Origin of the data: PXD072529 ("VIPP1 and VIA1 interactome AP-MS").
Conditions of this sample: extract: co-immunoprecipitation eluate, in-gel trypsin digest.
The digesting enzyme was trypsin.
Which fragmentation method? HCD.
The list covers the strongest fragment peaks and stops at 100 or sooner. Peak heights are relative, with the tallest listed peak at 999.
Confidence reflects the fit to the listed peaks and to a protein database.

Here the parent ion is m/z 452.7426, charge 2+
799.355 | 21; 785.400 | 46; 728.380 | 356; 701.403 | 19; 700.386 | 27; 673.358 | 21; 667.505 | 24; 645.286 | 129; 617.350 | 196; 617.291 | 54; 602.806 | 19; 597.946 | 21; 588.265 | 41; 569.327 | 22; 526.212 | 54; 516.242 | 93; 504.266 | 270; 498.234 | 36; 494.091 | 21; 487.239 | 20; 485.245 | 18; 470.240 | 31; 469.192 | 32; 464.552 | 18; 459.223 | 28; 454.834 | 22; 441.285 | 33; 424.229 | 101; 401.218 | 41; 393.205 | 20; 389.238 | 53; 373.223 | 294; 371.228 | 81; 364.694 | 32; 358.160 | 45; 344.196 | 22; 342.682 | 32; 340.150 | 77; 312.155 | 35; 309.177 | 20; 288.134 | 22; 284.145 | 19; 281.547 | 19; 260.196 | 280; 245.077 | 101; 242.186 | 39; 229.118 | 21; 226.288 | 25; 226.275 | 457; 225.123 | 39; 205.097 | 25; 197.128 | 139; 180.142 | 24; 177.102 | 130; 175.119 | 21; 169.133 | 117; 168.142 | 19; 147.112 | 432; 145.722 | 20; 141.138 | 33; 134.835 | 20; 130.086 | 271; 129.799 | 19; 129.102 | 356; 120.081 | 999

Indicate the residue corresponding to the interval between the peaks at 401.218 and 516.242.
The observed gap, 115.024, agrees with the residue mass of aspartate (D), 115.027.

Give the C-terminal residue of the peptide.
K = lysine.

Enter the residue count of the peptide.
8 residues.

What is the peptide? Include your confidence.
- GFT(-h2o)LDELK | 0.90

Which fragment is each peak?
* 120.081 = F immonium
* 129.102 = y1-18
* 130.086 = y1-17
* 147.112 = y1
* 169.133 = internal-T(-h2o)L-28
* 177.102 = a2
* 197.128 = internal-T(-h2o)L
* 205.097 = b2
* 229.118 = internal-LD
* 242.186 = y2-18
* 245.077 = internal-DE
* 260.196 = y2
* 288.134 = b3
* 309.177 = y5^2
* 312.155 = internal-T(-h2o)LD
* 340.150 = internal-LDE-18
* 344.196 = internal-FT(-h2o)L
* 358.160 = internal-LDE
* 371.228 = y3-18
* 373.223 = a4
* 389.238 = y3
* 401.218 = b4
* 424.229 = y7^2
* 459.223 = internal-FT(-h2o)LD
* 487.239 = y4-17
* 498.234 = b5-18
* 504.266 = y4
* 516.242 = b5
* 617.291 = a6
* 617.350 = y5
* 645.286 = b6
* 700.386 = y6

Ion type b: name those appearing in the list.
b2, b3, b4, b5 and b6.

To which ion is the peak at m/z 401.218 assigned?
The m/z 401.218 peak is b4, meaning the first 4 residues (GFTL), charge 1+.

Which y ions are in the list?
y1, y2, y3, y4, y5, y6 and y7.